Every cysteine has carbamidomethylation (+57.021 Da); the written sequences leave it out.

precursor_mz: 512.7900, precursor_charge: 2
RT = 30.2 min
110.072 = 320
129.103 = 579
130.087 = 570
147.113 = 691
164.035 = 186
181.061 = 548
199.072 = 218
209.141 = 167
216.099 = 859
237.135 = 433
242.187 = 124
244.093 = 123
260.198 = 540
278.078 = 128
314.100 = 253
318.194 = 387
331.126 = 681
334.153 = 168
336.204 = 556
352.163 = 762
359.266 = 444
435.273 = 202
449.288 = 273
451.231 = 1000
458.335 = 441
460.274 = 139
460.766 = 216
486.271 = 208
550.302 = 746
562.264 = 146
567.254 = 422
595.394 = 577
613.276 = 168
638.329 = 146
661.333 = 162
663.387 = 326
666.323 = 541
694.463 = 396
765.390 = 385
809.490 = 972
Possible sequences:
1. SQDVHVVLK (90%)
Mods: none | Calculated monoisotopic mass: 1023.5713 Da | Cleavages seen: 7 of 8 | Species: Homo sapiens | Observed mass: 1023.565 Da
Peaks accounted for: internal DVHV at 451.231, y7 at 809.490, b2 at 216.099, internal DVH at 352.163, y1 at 147.113, b3 at 331.126, y1-H2O at 129.103, y5 at 595.394, y1-NH3 at 130.087, internal VHV at 336.204, b6 at 666.323, y2 at 260.198, y3 at 359.266, y4 at 458.335, internal VH at 237.135, b5 at 567.254, y6 at 694.463, b7 at 765.390, Imm-H at 110.072, internal HVVL at 449.288, b3-NH3 at 314.100, b2-NH3 at 199.072, y8-NH3²⁺ at 460.766, internal VHVV at 435.273, internal VH-CO at 209.141, a6 at 638.329, y8-H2O²⁺ at 460.274, y2-H2O at 242.187, internal QD at 244.093

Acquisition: This sample is of Homo sapiens origin. Precursor fragmentation: HCD.